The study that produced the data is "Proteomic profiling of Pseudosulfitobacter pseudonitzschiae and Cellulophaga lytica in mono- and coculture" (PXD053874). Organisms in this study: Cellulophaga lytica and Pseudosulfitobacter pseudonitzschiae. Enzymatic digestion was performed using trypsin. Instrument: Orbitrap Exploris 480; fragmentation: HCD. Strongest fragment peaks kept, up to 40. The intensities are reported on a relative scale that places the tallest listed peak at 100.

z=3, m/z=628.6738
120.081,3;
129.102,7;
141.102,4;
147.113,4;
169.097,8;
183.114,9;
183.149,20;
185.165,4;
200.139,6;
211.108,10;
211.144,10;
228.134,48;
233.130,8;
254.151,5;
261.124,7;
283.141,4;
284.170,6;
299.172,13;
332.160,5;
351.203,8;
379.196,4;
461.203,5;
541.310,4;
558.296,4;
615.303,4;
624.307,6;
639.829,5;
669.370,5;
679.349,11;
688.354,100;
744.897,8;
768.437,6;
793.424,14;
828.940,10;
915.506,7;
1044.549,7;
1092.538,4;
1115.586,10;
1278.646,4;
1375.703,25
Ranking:
- LNAPIPYAEFVQKEHK (99%)
Modified residues: none; Formula: C88H134N22O24; Calculated monoisotopic mass: 1882.9941 Da; Precursor mass error: +2.9 ppm; Species: Cellulophaga lytica; Precursor neutral mass: 1883.000 Da
Labelled peaks:
120.081 → immonium F
129.102 → y1-H2O
141.102 → int AP-CO
147.113 → y1
169.097 → int AP
183.149 → int PI-CO
200.139 → a2
211.108 → b2-NH3
211.144 → int PI
228.134 → b2
233.130 → int PY-CO
261.124 → int PY
283.141 → int NAP
284.170 → y2
299.172 → b3
332.160 → int PYA
379.196 → b4-NH3
461.203 → int PYAE
541.310 → y4
558.296 → y9++
639.829 → y10++
669.370 → y5
679.349 → y11-H2O++
688.354 → y11++
744.897 → y12++
768.437 → y6
793.424 → y13++
828.940 → y14++
915.506 → y7
1044.549 → y8
1115.586 → y9
1278.646 → y10
1375.703 → y11